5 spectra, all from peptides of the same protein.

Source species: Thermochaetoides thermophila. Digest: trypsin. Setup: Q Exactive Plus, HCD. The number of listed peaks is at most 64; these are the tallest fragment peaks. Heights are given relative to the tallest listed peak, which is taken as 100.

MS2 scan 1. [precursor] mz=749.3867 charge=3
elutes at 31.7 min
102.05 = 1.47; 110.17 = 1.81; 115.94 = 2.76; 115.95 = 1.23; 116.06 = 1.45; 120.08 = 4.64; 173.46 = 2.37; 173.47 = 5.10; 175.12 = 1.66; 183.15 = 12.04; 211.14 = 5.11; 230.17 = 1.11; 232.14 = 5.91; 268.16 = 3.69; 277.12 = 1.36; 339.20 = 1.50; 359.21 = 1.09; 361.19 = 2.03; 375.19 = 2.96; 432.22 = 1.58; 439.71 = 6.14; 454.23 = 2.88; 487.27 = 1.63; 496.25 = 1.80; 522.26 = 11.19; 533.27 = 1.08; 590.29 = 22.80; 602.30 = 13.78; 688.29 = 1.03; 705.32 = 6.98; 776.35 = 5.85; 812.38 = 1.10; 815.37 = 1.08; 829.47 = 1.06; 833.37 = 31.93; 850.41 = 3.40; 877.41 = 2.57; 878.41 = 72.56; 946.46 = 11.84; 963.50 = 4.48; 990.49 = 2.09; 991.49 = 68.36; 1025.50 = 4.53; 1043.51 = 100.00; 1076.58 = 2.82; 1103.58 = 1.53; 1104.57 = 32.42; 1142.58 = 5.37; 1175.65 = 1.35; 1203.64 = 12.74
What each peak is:
| m/z | ion |
|---|---|
| 1043.51 | y11 |
| 878.41 | b5 |
| 991.49 | b6 |
| 1104.57 | b7 |
| 833.37 | y9 |
| 590.29 | y6 |
| 602.30 | b3 |
| 1203.64 | b8 |
| 183.15 | int(PL-CO) |
| 946.46 | y10 |
| 522.26 | y11^2 |
| 705.32 | y7 |
| 232.14 | y2 |
| 776.35 | y8 |
| 1142.58 | y12 |
| 211.14 | int(PL) |
| 120.08 | imm. F |
| 1025.50 | y11-H2O |
| 963.50 | a6 |
| 268.16 | int(PLG) |
| 850.41 | a5 |
| 454.23 | int(PLGAD) |
| 1076.58 | a7 |
| 175.12 | y1 |
| 487.27 | b2 |
| 432.22 | y4 |
| 339.20 | int(PLGA) |
| 102.05 | imm. E |
| 277.12 | int(FE) |
| 1175.65 | a8 |
| 230.17 | tag ion |
| 359.21 | b1 |
| 815.37 | y9-H2O |
| 533.27 | y5 |
| 688.29 | y7-NH3 |
Peptide candidates:
  (tmt)-EQDFELLVPLGADGTAEGR: very strong

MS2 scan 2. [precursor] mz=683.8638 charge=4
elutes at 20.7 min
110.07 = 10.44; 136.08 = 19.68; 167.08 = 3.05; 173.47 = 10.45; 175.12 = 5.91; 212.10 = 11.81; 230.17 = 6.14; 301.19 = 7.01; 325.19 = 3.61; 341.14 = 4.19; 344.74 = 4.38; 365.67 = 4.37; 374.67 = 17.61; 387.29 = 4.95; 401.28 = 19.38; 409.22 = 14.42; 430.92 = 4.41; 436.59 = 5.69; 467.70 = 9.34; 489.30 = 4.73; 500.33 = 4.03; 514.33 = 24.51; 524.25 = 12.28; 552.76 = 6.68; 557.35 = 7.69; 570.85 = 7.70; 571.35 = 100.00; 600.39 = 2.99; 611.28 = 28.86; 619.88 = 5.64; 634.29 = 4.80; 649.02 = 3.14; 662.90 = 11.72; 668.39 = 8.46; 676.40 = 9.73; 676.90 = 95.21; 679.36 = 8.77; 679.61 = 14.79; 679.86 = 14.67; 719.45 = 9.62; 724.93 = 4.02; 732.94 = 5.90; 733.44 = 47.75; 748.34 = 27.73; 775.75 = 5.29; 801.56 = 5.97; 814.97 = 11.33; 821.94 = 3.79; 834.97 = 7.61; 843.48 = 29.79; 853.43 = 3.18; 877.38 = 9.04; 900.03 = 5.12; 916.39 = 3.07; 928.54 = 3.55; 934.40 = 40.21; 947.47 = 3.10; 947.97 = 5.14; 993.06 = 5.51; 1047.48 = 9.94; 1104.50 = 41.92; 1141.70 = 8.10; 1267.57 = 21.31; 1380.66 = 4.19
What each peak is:
| m/z | ion |
|---|---|
| 571.35 | b6^2 |
| 676.90 | b8^2 |
| 733.44 | b9^2 |
| 1104.50 | y10 |
| 934.40 | y8 |
| 843.48 | b11^2 |
| 611.28 | y5 |
| 748.34 | y6 |
| 514.33 | b5^2 |
| 1267.57 | y11 |
| 136.08 | imm. Y |
| 401.28 | b3^2 |
| 374.67 | y6^2 |
| 679.61 | precursor-NH3^4 |
| 679.86 | precursor-NH3^4 13C |
| 409.22 | y3 |
| 524.25 | y4 |
| 212.10 | int(NP) |
| 814.97 | b10^2 |
| 110.07 | imm. H |
| 1047.48 | y9 |
| 467.70 | y8^2 |
| 877.38 | y7 |
| 679.36 | precursor-H2O^4 |
| 668.39 | b8-NH3^2 |
| 1141.70 | b6 |
| 834.97 | b11-NH3^2 |
| 552.76 | y10^2 |
| 230.17 | tag ion |
| 801.56 | b3 |
| 175.12 | y1 |
| 619.88 | b7^2 |
| 993.06 | b14^2 |
| 900.03 | b12^2 |
| 634.29 | y11^2 |
| 344.74 | b2^2 |
| 365.67 | y6-H2O^2 |
| 341.14 | int(PEN) |
| 1380.66 | y12 |
| 724.93 | b9-NH3^2 |
| 325.19 | int(PNL) |
| 928.54 | b13^2 |
| 916.39 | y8-H2O |
Peptide candidates:
  (tmt)-TK(tmt)LPENPNLYGLGEHSDSFR: very strong

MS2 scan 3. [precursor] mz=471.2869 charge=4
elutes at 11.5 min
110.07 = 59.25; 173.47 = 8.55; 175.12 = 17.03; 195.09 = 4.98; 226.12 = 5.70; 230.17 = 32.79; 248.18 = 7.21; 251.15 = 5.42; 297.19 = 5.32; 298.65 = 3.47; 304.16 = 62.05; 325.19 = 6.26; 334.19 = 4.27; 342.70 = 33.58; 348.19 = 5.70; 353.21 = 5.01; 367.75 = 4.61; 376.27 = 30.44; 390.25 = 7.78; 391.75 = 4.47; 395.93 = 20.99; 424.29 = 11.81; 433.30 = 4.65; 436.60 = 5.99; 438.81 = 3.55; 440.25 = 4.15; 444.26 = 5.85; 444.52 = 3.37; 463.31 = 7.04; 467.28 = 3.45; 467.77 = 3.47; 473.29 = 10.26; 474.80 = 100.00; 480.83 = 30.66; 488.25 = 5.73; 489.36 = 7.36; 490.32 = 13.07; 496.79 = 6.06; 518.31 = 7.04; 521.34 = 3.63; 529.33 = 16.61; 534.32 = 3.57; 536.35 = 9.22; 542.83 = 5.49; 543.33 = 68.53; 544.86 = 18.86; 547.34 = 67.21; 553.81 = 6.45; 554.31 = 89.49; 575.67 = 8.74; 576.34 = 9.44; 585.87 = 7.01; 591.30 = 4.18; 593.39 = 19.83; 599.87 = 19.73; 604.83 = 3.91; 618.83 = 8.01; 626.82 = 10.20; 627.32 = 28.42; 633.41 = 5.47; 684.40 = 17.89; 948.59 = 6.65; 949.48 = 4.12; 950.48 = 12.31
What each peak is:
| m/z | ion |
|---|---|
| 474.80 | b4^2 |
| 543.33 | b5^2 |
| 547.34 | y3 |
| 110.07 | imm. H |
| 342.70 | y4^2 |
| 230.17 | tag ion |
| 376.27 | y1 |
| 599.87 | b6^2 |
| 684.40 | y4 |
| 529.33 | y3-H2O |
| 490.32 | y2 |
| 473.29 | y2-NH3 |
| 948.59 | b4 |
| 251.15 | int(HL) |
| 195.09 | int(HG) |
| 367.75 | b2^2 |
| 334.19 | y4-NH3^2 |
| 534.32 | b5-H2O^2 |
| 467.77 | y6^2 |
Peptide candidates:
  (tmt)-K(tmt)FVDHLHGNK(tmt): very strong

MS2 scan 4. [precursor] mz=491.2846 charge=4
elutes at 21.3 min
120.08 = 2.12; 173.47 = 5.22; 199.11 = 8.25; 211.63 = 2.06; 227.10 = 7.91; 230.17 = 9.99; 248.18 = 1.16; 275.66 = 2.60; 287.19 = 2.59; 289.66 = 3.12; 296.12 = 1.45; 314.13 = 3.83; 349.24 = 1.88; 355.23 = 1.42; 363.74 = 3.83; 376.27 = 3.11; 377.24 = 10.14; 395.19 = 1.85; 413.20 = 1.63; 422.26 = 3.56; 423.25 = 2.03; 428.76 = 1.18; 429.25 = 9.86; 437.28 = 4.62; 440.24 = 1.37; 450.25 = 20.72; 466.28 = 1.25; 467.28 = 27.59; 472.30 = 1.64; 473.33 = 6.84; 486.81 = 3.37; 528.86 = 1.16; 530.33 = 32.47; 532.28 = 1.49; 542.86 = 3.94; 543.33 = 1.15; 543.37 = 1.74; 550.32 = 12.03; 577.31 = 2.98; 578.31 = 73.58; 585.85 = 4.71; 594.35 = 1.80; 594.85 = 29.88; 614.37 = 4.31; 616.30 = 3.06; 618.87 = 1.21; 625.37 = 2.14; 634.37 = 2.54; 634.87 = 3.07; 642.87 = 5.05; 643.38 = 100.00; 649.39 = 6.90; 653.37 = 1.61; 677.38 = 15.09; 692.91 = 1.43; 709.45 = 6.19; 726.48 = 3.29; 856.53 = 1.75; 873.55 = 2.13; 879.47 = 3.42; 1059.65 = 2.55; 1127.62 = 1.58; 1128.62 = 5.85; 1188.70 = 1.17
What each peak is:
| m/z | ion |
|---|---|
| 643.38 | y9^2 |
| 578.31 | b3 |
| 530.33 | y7^2 |
| 594.85 | y8^2 |
| 450.25 | b2 |
| 677.38 | b4 |
| 550.32 | a3 |
| 230.17 | tag ion |
| 429.25 | y9^3 |
| 199.11 | int(PE-CO) |
| 227.10 | int(PE) |
| 649.39 | a4 |
| 473.33 | y2 |
| 709.45 | y4-NH3 |
| 585.85 | y8-H2O^2 |
| 437.28 | y5^2 |
| 314.13 | int(PES) |
| 363.74 | y4^2 |
| 422.26 | a2 |
| 486.81 | y6^2 |
| 726.48 | y4 |
| 376.27 | y1 |
| 634.87 | y9-NH3^2 |
| 287.19 | b1 |
| 1059.65 | y7 |
| 634.37 | y9-H2O^2 |
| 873.55 | y5 |
| 120.08 | imm. F |
| 856.53 | y5-NH3 |
| 413.20 | int(VPES) |
| 296.12 | int(PES-H2O) |
| 692.91 | y10^2 |
| 355.23 | y4-NH3^2 |
| 428.76 | y5-NH3^2 |
| 1188.70 | y8 |
Peptide candidates:
  (tmt)-GYQVPESVFPRPK(tmt): very strong

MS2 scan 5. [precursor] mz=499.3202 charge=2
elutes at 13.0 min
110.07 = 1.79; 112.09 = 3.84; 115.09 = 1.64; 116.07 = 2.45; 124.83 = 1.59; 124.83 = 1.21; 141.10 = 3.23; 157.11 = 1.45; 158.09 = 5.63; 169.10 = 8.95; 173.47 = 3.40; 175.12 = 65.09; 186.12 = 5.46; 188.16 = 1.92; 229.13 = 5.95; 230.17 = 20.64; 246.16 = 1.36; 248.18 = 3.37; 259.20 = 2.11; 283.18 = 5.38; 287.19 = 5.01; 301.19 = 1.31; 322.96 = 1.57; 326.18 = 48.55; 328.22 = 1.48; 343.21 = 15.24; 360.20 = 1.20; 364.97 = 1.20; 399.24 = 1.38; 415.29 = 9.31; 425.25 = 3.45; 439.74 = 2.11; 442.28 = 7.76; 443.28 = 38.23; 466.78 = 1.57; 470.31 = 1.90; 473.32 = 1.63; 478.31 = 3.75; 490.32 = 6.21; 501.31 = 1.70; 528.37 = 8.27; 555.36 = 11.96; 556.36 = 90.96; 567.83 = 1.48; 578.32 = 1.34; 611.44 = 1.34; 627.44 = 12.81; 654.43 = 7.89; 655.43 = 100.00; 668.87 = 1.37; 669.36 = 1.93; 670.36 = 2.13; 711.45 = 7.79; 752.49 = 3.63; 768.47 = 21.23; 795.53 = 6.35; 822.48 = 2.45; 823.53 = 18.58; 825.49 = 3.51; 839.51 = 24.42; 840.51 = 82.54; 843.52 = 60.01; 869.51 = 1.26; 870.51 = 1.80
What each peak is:
| m/z | ion |
|---|---|
| 655.43 | b5 |
| 556.36 | b4 |
| 175.12 | y1 |
| 326.18 | y3-NH3 |
| 443.28 | b3 |
| 230.17 | tag ion |
| 823.53 | b7 |
| 343.21 | y3 |
| 627.44 | a5 |
| 555.36 | y5 |
| 415.29 | a3 |
| 169.10 | int(PA) |
| 528.37 | a4 |
| 654.43 | y6 |
| 711.45 | y7 |
| 442.28 | y4 |
| 795.53 | a7 |
| 490.32 | precursor-H2O^2 |
| 229.13 | y2-NH3 |
| 158.09 | y1-NH3 |
| 287.19 | b1 |
| 112.09 | imm. R-NH3 |
| 752.49 | b6 |
| 425.25 | y4-NH3 |
| 141.10 | int(PA-CO) |
| 259.20 | a1 |
| 157.11 | y1-H2O |
| 246.16 | y2 |
Peptide candidates:
  (tmt)-GGVIVPAR: very strong

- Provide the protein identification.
  Probable alpha/beta-glucosidase agdC (CTHT_0050770, G0SD45, Chaetomium thermophilum).

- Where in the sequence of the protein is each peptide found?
  GYQVPESVFPRPK (99-111), TKLPENPNLYGLGEHSDSFR (163-182), KFVDHLHGNK (345-354), GGVIVPAR (809-816), EQDFELLVPLGADGTAEGR (828-846).

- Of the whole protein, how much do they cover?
  The covered part amounts to 70 of 926 residues (8%).